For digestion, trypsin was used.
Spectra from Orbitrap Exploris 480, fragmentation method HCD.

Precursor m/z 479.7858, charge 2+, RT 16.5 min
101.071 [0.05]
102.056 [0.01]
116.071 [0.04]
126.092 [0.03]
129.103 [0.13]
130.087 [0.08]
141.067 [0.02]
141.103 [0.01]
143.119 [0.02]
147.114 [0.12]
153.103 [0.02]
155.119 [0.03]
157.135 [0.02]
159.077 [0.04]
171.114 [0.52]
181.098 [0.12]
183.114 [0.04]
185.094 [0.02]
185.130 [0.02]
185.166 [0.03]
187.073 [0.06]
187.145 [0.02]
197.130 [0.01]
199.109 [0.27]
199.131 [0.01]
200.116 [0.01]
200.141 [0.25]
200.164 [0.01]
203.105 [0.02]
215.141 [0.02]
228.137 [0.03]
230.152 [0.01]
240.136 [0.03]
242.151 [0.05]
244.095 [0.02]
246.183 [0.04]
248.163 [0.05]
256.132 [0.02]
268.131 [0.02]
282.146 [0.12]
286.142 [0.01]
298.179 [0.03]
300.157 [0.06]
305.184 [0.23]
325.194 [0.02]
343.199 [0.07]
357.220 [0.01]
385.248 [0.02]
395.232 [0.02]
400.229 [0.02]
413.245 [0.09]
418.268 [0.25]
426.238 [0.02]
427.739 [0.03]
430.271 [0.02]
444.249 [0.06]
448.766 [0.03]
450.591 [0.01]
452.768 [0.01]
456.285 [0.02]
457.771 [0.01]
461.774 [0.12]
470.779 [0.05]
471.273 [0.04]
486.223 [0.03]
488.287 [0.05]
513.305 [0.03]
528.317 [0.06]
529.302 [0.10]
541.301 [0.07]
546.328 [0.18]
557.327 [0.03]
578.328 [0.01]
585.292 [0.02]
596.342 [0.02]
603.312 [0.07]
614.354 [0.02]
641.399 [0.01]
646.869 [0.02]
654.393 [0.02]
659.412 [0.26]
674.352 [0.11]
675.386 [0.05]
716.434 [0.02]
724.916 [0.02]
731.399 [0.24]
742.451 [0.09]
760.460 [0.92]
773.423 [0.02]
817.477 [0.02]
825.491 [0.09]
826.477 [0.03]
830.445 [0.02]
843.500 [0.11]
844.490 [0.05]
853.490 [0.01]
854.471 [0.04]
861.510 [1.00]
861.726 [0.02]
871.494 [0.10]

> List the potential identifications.
PTTLQIGTK
Match probability: 99%

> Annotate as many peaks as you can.
101.071 is imm. Q, 129.103 is y1-H2O, 130.087 is y1-NH3, 141.067 is int. GT-H2O, 147.114 is y1, 159.077 is int. GT, 171.114 is a2, 181.098 is b2-H2O, 185.094 is int. TT-H2O, 187.145 is int. TL-CO, 197.130 is int. TL-H2O, 199.109 is b2, 203.105 is int. TT, 215.141 is int. TL, 230.152 is y2-H2O, 242.151 is int. LQ, 248.163 is y2, 282.146 is b3-H2O, 300.157 is b3, 305.184 is y3, 343.199 is int. TLQ, 385.248 is a4, 395.232 is b4-H2O, 413.245 is b4, 418.268 is y4, 444.249 is int. TTLQ, 456.285 is int. TLQI, 470.779 is p-H2O²⁺, 471.273 is p-NH3²⁺, 513.305 is a5, 528.317 is y5-H2O, 529.302 is y5-NH3, 541.301 is b5, 546.328 is y5, 641.399 is y6-H2O, 654.393 is b6, 659.412 is y6, 742.451 is y7-H2O, 760.460 is y7, 843.500 is y8-H2O, 844.490 is y8-NH3, 861.510 is y8

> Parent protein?
Heterodisulfide reductase subunit E (C3Y92_17690, A0A4P6HNY6, Solidesulfovibrio carbinolicus), residues 190 to 198.

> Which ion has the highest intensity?
At m/z 861.510: y8, corresponding to the last 8 residues (TTLQIGTK), charge 1+.

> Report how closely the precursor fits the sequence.
The calculated m/z equals 479.7820; accordingly, the error equals +7.9 ppm.

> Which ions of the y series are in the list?
y1, y2, y3, y4, y5, y6, y7 and y8.